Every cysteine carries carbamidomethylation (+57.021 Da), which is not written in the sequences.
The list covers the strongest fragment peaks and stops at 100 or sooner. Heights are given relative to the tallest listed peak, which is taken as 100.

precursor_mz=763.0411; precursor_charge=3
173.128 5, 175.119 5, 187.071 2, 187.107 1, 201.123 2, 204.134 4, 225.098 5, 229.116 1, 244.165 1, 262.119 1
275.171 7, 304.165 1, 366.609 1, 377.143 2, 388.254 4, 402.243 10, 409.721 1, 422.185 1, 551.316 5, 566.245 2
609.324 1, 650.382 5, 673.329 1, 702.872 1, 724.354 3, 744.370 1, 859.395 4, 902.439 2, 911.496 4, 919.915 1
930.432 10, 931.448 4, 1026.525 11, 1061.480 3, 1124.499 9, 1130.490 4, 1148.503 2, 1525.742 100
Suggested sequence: KIMNGEADAMSLDGGFVYIAGK (prob. 99%)
PTMs: none
Elemental formula: C100H159N25O32S2
Mass error: -0.4 ppm
Explained intensity: 81%
Backbone bonds with an ion: 13 of 21
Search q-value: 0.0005
Protein's organism: Homo sapiens
Precursor neutral mass: 2286.101 Da
Termini: one end was not made by the enzyme
Ion assignments: int(SL-CO) = 173.128; int(GE) = 187.071; y2-NH3 = 187.107; int(SL) = 201.123; y2 = 204.134; int(LD) = 229.116; int(GGF) = 262.119; y3 = 275.171; int(GFV) = 304.165; int(DGGF) = 377.143; y4 = 388.254; y5 = 551.316; b11-NH3(2+) = 566.245; y6 = 650.382; b6 = 673.329; b7 = 744.370; b8 = 859.395; a9 = 902.439; y9 = 911.496; b9 = 930.432; y10 = 1026.525; b10 = 1061.480; b11-H2O = 1130.490; b11 = 1148.503; y15-H2O = 1525.742

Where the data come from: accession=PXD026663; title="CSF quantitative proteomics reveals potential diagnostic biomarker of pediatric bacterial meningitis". Sample species: Homo sapiens. Recorded for this sample: material: cerebrospinal fluid. Enzyme: trypsin. Acquisition instrument: Q Exactive. Fragment m/z values are singly charged equivalents where a charge could be assigned, and as recorded otherwise.